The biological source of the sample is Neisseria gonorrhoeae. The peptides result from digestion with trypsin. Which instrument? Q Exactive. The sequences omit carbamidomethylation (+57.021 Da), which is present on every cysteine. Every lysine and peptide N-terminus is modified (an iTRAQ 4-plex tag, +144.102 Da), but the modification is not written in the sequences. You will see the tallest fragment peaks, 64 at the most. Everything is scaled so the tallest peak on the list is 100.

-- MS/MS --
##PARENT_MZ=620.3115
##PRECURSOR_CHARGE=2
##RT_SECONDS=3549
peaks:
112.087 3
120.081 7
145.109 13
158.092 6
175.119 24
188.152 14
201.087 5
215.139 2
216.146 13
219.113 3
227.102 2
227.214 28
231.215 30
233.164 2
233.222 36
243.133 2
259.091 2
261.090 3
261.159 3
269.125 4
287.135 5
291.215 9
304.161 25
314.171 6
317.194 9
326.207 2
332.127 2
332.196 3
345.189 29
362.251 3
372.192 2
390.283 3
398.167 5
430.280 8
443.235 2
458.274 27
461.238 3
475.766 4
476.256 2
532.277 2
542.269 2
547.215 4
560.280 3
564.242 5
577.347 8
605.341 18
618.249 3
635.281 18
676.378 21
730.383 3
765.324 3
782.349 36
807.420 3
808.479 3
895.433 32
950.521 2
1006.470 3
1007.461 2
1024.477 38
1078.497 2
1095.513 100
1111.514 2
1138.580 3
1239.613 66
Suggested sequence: AELFAMEER, probability 99%
Formula: C51[13C]3H86N13[15N]O17S; Calculated monoisotopic mass: 1238.6087 Da; Precursor error: -0.2 ppm; Matched intensity: 63%; Bond coverage: 8 of 8; Measured neutral mass: 1238.608 Da
Peak identities:
| m/z | ion |
|---|---|
| 112.087 | imm. R-NH3 |
| 120.081 | imm. F |
| 145.109 | cleaved tag |
| 158.092 | y1-NH3 |
| 175.119 | y1 |
| 188.152 | a1 |
| 215.139 | internal-EL-CO |
| 216.146 | b1 |
| 219.113 | internal-FA |
| 233.164 | internal-LF-CO |
| 243.133 | internal-EL |
| 259.091 | internal-EE |
| 261.090 | internal-ME |
| 261.159 | internal-LF |
| 287.135 | y2-NH3 |
| 304.161 | y2 |
| 317.194 | a2 |
| 332.127 | internal-AME |
| 332.196 | internal-LFA |
| 345.189 | b2 |
| 430.280 | a3 |
| 458.274 | b3 |
| 461.238 | internal-ELFA |
| 547.215 | y4-NH3 |
| 564.242 | y4 |
| 577.347 | a4 |
| 605.341 | b4 |
| 618.249 | y5-NH3 |
| 635.281 | y5 |
| 676.378 | b5 |
| 765.324 | y6-NH3 |
| 782.349 | y6 |
| 807.420 | b6 |
| 895.433 | y7 |
| 1006.470 | y8-H2O |
| 1024.477 | y8 |
| 1239.613 | parent |